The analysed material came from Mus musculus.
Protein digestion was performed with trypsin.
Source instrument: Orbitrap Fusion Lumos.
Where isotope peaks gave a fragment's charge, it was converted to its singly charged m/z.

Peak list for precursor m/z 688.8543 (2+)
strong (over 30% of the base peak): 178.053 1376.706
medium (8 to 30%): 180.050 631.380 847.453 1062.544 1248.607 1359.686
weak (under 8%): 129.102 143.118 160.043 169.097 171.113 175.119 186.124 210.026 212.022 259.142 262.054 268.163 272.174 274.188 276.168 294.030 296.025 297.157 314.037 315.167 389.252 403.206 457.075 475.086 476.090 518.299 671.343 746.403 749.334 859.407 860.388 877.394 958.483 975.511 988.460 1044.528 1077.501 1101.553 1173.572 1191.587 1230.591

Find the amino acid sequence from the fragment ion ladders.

The precursor, m/z 688.8543 with charge state 2+, has neutral mass 1375.694 Da.

y series, read from the C-terminus, beginning at water plus a proton (19.018):
y1 175.119: +156.101 = R
y2 276.168: +101.049 = T
y3 389.252: +113.084 = L/I
y4 518.299: +129.047 = E
y5 631.380: +113.081 = L/I
y6 746.403: +115.023 = D
y7 847.453: +101.050 = T
y8 975.511: +128.058 = Q
y9 1062.544: +87.033 = S
y10 1191.587: +129.043 = E
y11 1248.607: +57.020 = G
Subtracting the last y ion from MH+: 128.09 = K

b-ion series, N-terminus onward, starting at 1.007 (a proton):
b2 186.124: +185.117 = perhaps G + K (order unknown)
b3 315.167: +129.043 = E
b? 988.460: +673.293 = an unread stretch
b? 1101.553: +113.093 = L/I
Last b ion to MH+ minus water: 257.14 = perhaps E + K, or R + T (order unknown)

Assigned peptide KGESQTDIEITR, theoretical mass 1375.694 Da. The steps do not tell L from I, so the letters chosen there are not shown by the ladders.

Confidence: firm
Fragment assignments:
mz,ion
169.10,b2-NH3
175.12,y1
186.12,b2
259.14,y2-NH3
276.17,y2
297.16,b3-H2O
315.17,b3
389.25,y3
518.30,y4
631.38,y5
746.40,y6
847.45,y7
958.48,y8-NH3
975.51,y8
988.46,b9
1044.53,y9-H2O
1062.54,y9
1101.55,b10
1173.57,y10-H2O
1191.59,y10
1230.59,y11-H2O
1248.61,y11
1376.71,prec